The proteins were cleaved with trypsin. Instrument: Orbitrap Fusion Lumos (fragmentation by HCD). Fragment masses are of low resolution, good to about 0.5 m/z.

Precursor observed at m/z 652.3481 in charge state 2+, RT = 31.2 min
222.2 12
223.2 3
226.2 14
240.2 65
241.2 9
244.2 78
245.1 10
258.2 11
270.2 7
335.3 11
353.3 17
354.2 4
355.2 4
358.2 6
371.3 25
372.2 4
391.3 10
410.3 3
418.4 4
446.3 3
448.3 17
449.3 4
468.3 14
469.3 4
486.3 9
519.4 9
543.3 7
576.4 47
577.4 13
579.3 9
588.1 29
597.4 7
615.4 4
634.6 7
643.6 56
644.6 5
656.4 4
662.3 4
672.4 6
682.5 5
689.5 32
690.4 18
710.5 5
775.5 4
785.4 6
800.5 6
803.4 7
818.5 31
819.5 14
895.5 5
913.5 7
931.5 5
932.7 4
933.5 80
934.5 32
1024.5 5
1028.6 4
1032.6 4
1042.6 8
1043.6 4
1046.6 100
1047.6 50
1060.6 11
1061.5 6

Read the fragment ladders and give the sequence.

In neutral form, the 2+ precursor at m/z 652.3481 has a mass of 1302.682 Da.

y series, C-terminal residue first, counted from water plus a proton (19.018):
y2 244.2: +225.2 = maybe K/Q + P; order not shown
y3 391.3: +147.1 = F
y4 448.3: +57.0 = G
y5 519.4: +71.1 = A
y6 576.4: +57.0 = G
y7 689.5: +113.1 = L/I
y8 818.5: +129.0 = E
y9 933.5: +115.0 = D
y10 1046.6: +113.1 = L/I
MH+ exceeds the last y ion by 257.1, corresponding to maybe A + W, or C(+57.02) + P, or E + K/Q, or R + T; order not shown

b series (read from the N-terminus; start 1.007, a proton):
b2 258.2: +257.2 = maybe A + W, or C(+57.02) + P, or E + K/Q, or R + T; order not shown
b3 371.3: +113.1 = L/I
b4 486.3: +115.0 = D
b5 615.4: +129.1 = E
b7 785.4: +170.0 = maybe A + V, or G + L/I; order not shown
b 913.5: +128.1 = maybe K/Q, or A + G; order not shown
b 1060.6: +147.1 = F
From the last b ion up to MH+ less water: 225.1 = maybe K/Q + P; order not shown

Combined: [gap 257.2]LDELGAGF[gap 225.2]. These steps give only the mass of each gap. I and L are not distinguished.

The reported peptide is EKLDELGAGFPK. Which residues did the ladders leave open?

257.2: EK, 257.138 by calculation
225.2: PK, 225.148 by calculation
The peptide's calculated mass is 1302.682 Da.

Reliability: confident
Interpreted peaks: {"y10": 1046.6, "y9": 933.5, "y2": 244.2, "b2-H2O": 240.2, "precursor-H2O++": 643.6, "y10 iso1": 1047.6, "y6": 576.4, "y9 iso1": 934.5, "y7": 689.5, "y8": 818.5, "y11++": 588.1, "b3": 371.3, "y7 iso1": 690.4, "y4": 448.3, "b3-H2O": 353.3, "y2-H2O": 226.2, "y8 iso1": 819.5, "b4-H2O": 468.3, "y6 iso1": 577.4, "b10": 1060.6, "b2": 258.2, "y3": 391.3, "b4": 486.3, "y5": 519.4, "b10-H2O": 1042.6, "b5-H2O": 597.4, "b9": 913.5, "y7-NH3": 672.4, "b7": 785.4, "b10 iso1": 1061.5, "y8-H2O": 800.5, "b6-H2O": 710.5, "b9-H2O": 895.5, "y10-H2O": 1028.6, "b3 iso1": 372.2, "b5": 615.4, "y4 iso1": 449.3}